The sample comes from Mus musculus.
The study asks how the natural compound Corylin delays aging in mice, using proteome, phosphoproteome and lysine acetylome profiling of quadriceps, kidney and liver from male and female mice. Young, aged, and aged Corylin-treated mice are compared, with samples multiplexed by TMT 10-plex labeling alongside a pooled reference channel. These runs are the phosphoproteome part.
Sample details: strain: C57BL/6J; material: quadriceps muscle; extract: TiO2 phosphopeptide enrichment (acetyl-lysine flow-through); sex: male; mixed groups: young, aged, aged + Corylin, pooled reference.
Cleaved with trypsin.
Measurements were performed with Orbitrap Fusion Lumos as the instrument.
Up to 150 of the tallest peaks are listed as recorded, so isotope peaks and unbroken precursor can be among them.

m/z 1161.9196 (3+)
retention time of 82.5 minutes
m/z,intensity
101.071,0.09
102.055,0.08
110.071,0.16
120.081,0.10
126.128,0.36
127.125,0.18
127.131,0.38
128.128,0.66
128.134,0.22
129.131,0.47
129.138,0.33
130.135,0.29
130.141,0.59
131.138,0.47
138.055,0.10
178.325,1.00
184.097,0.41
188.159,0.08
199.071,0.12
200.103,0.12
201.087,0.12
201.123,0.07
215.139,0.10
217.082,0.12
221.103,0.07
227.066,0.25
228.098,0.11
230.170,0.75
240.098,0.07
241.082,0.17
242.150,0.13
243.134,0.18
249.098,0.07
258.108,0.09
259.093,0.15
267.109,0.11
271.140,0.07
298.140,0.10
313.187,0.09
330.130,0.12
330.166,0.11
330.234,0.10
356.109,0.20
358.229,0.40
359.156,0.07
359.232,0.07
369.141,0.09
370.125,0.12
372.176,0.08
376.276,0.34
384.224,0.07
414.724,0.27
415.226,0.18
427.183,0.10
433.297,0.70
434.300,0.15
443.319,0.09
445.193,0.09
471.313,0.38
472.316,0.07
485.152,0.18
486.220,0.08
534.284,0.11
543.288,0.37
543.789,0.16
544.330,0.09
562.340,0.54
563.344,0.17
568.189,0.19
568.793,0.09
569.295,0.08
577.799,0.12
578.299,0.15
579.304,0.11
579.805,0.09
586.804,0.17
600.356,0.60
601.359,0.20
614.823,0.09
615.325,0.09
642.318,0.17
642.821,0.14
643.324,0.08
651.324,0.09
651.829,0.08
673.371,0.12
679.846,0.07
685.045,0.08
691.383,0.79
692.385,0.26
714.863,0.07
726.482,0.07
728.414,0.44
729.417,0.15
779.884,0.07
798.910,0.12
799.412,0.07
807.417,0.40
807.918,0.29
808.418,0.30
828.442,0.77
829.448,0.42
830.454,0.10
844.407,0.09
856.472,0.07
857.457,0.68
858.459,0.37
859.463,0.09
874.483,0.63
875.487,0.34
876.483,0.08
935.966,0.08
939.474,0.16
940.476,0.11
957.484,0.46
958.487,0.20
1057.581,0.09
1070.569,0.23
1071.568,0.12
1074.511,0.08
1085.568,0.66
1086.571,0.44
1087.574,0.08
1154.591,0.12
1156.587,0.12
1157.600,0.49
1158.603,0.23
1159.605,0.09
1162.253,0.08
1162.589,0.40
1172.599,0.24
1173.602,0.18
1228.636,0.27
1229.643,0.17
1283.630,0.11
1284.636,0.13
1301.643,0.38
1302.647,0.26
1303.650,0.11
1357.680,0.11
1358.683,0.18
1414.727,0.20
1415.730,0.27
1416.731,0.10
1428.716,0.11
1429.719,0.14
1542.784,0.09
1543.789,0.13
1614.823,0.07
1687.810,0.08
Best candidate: (tmt)-QIEQEK(succ)SELQAALEEAEASLEHEEGK(tmt), 0.90
Calculated mass: 3482.7306 Da | Error: +1.8 ppm | Matched intensity: 81% | Backbone bonds with an ion: 22 of 25 | Protein match: Myosin-1 (Myh1, Q5SX40) | Position in protein: 1539-1564 | Taxon: Mus musculus | Observed mass: 3482.737 Da | Residues whose order the peaks leave open: A12-E15
Assignments:
m/z 101.071: imm Q
m/z 102.055: imm E
m/z 110.071: imm H
m/z 126.128: reporter
m/z 127.125: reporter
m/z 127.131: reporter
m/z 128.128: reporter
m/z 128.134: reporter
m/z 129.131: reporter
m/z 129.138: reporter
m/z 130.135: reporter
m/z 130.141: reporter
m/z 131.138: reporter
m/z 199.071: int SE-H2O
m/z 200.103: int QA
m/z 201.087: int EA
m/z 201.123: int SL
m/z 215.139: int IE-CO
m/z 217.082: int SE
m/z 230.170: intact tag
m/z 240.098: int EQ-H2O
m/z 241.082: int EE-H2O
m/z 242.150: int LQ
m/z 243.134: int IE
m/z 249.098: int EH-H2O
m/z 258.108: int EQ
m/z 259.093: int EE
m/z 267.109: int EH
m/z 271.140: int QAA
m/z 313.187: int LQA
m/z 330.130: int EEA
m/z 330.166: int SEL
m/z 330.234: a1
m/z 358.229: b1
m/z 359.156: int AEAS
m/z 359.232: b1 isotope
m/z 372.176: int LEE
m/z 376.276: y1
m/z 384.224: int LQAA
m/z 414.724: y5++
m/z 415.226: y5++ isotope
m/z 427.183: int EK(succ)S-H2O
m/z 433.297: y2
m/z 434.300: y2 isotope
m/z 443.319: a2
m/z 445.193: int EK(succ)S
m/z 471.313: b2
m/z 472.316: b2 isotope
m/z 486.220: int QEK(succ)
m/z 534.284: b6-H2O++
m/z 543.288: b6++
m/z 543.789: b6++ isotope
m/z 544.330: y3-H2O
m/z 562.340: y3
m/z 563.344: y3 isotope
m/z 577.799: b7-H2O++
m/z 578.299: b7-H2O++ isotope
m/z 586.804: b7++
m/z 600.356: b3
m/z 601.359: b3 isotope
m/z 614.823: y9++
m/z 615.325: y9++ isotope
m/z 642.318: b8-H2O++
m/z 642.821: b8-H2O++ isotope
m/z 643.324: b8-H2O++ 2nd isotope
m/z 651.324: b8++
m/z 651.829: b8++ isotope
m/z 673.371: y4-H2O
m/z 691.383: y4
m/z 692.385: y4 isotope
m/z 714.863: y11++
m/z 728.414: b4
m/z 729.417: b4 isotope
m/z 807.417: b11++
m/z 807.918: b11++ isotope
m/z 808.418: b11++ 2nd isotope
m/z 828.442: y5
m/z 829.448: y5 isotope
m/z 830.454: y5 2nd isotope
m/z 857.457: b5
m/z 858.459: b5 isotope
m/z 859.463: b5 2nd isotope
m/z 935.966: y15++
m/z 939.474: y6-H2O
m/z 940.476: y6-H2O isotope
m/z 957.484: y6
m/z 958.487: y6 isotope
m/z 1070.569: y7
m/z 1071.568: y7 isotope
m/z 1085.568: b6
m/z 1086.571: b6 isotope
m/z 1087.574: b6 2nd isotope
m/z 1154.591: b7-H2O
m/z 1157.600: y8
m/z 1158.603: y8 isotope
m/z 1159.605: y8 2nd isotope
m/z 1172.599: b7
m/z 1173.602: b7 isotope
m/z 1228.636: y9
m/z 1229.643: y9 isotope
m/z 1283.630: b8-H2O
m/z 1284.636: b8-H2O isotope
m/z 1301.643: b8
m/z 1302.647: b8 isotope
m/z 1303.650: b8 2nd isotope
m/z 1357.680: y10
m/z 1358.683: y10 isotope
m/z 1414.727: b9
m/z 1415.730: b9 isotope
m/z 1416.731: b9 2nd isotope
m/z 1428.716: y11
m/z 1429.719: y11 isotope
m/z 1542.784: b10
m/z 1543.789: b10 isotope